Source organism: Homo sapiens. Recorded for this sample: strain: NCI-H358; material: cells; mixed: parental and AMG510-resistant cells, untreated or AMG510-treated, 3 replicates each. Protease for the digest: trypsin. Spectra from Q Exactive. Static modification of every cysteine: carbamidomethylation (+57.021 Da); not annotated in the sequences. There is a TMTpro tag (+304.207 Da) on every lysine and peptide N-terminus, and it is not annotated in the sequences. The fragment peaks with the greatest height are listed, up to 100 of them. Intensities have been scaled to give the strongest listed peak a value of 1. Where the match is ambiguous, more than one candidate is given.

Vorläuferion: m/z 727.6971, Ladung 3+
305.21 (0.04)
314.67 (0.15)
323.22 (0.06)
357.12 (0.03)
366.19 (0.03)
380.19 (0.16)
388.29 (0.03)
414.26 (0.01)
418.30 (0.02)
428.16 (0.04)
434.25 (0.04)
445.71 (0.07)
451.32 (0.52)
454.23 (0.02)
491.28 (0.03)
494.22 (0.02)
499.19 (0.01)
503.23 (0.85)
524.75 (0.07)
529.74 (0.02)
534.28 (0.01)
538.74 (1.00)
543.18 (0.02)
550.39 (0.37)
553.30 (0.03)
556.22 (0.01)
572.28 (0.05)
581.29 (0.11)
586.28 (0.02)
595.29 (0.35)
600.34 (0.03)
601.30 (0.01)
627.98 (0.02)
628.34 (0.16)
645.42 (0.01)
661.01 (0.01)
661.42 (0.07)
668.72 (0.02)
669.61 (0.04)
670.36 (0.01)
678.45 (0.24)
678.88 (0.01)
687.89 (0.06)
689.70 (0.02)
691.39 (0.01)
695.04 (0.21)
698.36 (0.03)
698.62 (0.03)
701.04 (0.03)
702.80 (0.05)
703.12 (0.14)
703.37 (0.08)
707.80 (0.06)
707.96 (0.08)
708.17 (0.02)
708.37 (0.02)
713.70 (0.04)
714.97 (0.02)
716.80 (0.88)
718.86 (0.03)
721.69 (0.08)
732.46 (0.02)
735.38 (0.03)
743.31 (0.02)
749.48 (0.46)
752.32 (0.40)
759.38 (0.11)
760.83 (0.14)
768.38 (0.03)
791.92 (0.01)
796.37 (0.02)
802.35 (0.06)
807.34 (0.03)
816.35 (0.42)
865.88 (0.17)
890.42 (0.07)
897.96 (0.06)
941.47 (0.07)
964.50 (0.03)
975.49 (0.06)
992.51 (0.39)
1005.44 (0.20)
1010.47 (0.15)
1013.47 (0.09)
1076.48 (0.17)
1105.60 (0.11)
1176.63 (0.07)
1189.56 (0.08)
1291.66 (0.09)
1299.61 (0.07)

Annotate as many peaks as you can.
y1 +K 451.32 | y2 +V 550.39 | y3 +Q 678.45 | y4 +A 749.48 | y5 +Y[+79.9663] 992.51 | y6 +L 1105.60 | y6^2+ 553.30 | y7 +A 1176.63 | y8 +D 1291.66 | b1 +E 434.25 | b2 +G 491.28 | b3 +H 628.34 | b3^2+ 314.67 | b4 +M 759.38 | b4^2+ 380.19 | b5 +M 890.42 | b5^2+ 445.71 | b6 +D 1005.44 | b6^2+ 503.23 | b7 +A 1076.48 | b7^2+ 538.74 | b8 +L 1189.56 | b8^2+ 595.29 | b9^2+ +Y[+79.9663] 716.80 | b10^2+ +A 752.32 | b11^2+ +Q 816.35 | b12^2+ +V 865.88 | y3-NH3 661.42 | y4-NH3 732.46 | y5-NH3 975.49 | b6-H2O^2+ 494.22 | b7-H2O^2+ 529.74 | b8-H2O^2+ 586.28 | b9-H2O^2+ 707.80 | b10-H2O^2+ 743.31 | b11-H2O^2+ 807.34 | a3 600.34 | parent-H3PO4^3+ 695.04 | parent-H2O^3+ 721.69 | int LY[+79.9663] 357.12 | int ALY[+79.9663] 428.16 | int ALY[+79.9663]A 499.19 | int DALY[+79.9663] 543.18 | int LY[+79.9663]AQ 556.22 | cleaved tag 305.21

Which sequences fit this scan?
EGHMMDALY[+79.9663]AQVK, 99%

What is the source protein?
Partitioning defective 3 homolog (PARD3, Q8TEW0), residues 1119 to 1131.

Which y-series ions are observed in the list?
y1, y2, y3, y4, y5, y6, y7 and y8.

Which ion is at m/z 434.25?
m/z 434.25, ion b1, the first residue (E), charge 1+.

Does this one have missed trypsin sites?
None present.